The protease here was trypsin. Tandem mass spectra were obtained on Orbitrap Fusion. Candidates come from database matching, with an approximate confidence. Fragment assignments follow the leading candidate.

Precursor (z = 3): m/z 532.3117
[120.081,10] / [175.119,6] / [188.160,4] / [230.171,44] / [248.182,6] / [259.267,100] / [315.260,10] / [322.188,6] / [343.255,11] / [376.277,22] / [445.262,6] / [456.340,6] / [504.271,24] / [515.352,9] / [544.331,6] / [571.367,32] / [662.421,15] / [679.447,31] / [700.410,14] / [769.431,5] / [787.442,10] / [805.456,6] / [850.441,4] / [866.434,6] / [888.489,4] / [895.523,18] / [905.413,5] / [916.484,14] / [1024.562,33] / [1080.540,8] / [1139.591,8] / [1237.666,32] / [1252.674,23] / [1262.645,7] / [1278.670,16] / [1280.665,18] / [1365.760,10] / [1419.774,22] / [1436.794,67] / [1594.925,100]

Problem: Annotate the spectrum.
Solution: 376.277 y1, 679.447 y3, 895.523 y5, 1024.562 y6, 1139.591 y7, 1252.674 y8, 343.255 b1, 456.340 b2, 571.367 b3, 700.410 b4, 787.442 b5, 916.484 b6, 515.352 y2-NH3, 662.421 y3-NH3, 504.271 y6-NH3^2, 769.431 b5-H2O, 315.260 a1, 888.489 a6, 1594.925 p, 120.081 immonium F, 230.171 intact tag

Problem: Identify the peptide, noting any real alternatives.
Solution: (tmt)-ILDESEFRK(tmt)
Certainty: high
Other possibilities: none in contention

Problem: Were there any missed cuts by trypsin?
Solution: 1, C-terminal to R8.

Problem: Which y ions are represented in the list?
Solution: y1, y3, y5, y6, y7 and y8.